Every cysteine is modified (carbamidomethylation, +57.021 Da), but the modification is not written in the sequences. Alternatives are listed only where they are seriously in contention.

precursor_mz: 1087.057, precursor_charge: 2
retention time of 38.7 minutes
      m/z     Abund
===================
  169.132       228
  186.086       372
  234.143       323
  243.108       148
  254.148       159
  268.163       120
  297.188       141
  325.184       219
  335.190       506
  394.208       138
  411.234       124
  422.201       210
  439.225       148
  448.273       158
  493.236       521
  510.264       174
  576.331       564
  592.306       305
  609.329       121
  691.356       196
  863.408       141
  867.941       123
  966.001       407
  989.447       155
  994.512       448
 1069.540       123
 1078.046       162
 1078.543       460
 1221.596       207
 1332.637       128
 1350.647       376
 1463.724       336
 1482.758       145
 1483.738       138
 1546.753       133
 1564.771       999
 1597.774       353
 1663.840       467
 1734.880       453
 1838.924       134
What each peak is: 234.143: y2; 335.190: y3; 448.273: y4; 576.331: y6; 691.356: y7; 863.408: y9; 1221.596: y12; 1350.647: y13; 1463.724: y14; 1564.771: y15; 1663.840: y16; 1734.880: y17; 867.941: y17^2; 966.001: y19^2; 994.512: y20^2; 186.086: b2; 243.108: b3; 439.225: b5; 510.264: b6; 609.329: b7; 1482.758: b15; 1597.774: b16; 1838.924: b19; 1332.637: y13-18; 1546.753: y15-18; 422.201: b5-17; 493.236: b6-17; 592.306: b7-17; 411.234: a5; 1078.046: precursor-18^2; 1078.543: precursor-17^2; 254.148: int(GPV); 268.163: int(PVA); 325.184: int(AGPV)
Suggested sequence: NAGPVAVTIETTRGDDGALTSK 99%
Modifications: none; Share of listed intensity explained: 91%; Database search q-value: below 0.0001; From protein: Uncharacterized protein (PHATRDRAFT_50236, B7GDE6); Species: Phaeodactylum tricornutum; Observed mass: 2172.099 Da; Residues the ladder does not order: N1-A2, P4-V5, T11-R13, G14-D15, G17-A18, S21-K22

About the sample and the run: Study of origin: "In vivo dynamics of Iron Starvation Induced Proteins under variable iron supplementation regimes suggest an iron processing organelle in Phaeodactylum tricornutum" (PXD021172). The sample under study is from Phaeodactylum tricornutum. Conditions of this sample: material: cells. The enzyme used for digestion was trypsin. Note that the instrument was Q Exactive Plus.